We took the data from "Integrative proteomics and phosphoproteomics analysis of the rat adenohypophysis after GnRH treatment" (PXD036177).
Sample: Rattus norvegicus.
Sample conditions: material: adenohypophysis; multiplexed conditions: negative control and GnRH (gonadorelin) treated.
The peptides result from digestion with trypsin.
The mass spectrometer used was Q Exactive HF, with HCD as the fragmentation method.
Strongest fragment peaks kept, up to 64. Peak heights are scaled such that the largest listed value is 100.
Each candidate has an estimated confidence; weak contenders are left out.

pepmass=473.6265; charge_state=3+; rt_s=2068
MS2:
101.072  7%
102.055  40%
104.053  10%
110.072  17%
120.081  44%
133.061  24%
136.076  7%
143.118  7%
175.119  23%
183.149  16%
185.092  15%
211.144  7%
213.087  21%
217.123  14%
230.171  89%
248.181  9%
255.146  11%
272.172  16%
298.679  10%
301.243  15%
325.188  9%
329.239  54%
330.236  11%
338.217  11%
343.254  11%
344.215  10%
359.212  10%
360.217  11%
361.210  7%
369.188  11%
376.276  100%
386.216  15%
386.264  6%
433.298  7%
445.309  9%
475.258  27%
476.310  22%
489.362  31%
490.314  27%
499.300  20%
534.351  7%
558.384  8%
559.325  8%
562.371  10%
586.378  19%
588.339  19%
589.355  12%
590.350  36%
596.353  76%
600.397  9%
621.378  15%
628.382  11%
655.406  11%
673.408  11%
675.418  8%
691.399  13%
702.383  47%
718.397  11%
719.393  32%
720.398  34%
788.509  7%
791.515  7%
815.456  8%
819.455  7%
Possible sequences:
- (tmt)-VSGLSEQLK(tmt) (confidence 0.98)
Monoisotopic mass: 1417.8546 Da
Share of listed intensity explained: 31%
Bond coverage: 5 of 8
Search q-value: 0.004
Order taken from the database: S2-L4, E6-Q7
Annotation: 101.07 Imm-Q, 102.06 Imm-E, 230.17 tag ion, 301.24 a1, 329.24 b1, 376.28 y1, 489.36 y2, 558.38 a4, 586.38 b4, 600.40 y3-NH3, 673.41 b5
Another precursor seems to contribute: (tmt)-VFNETPINPR (3+, m/z 472.60): 175.12 y1, 272.17 y2, 386.22 y3, 476.31 b2, 499.30 y4, 590.35 b3, 596.35 y5, 719.39 b4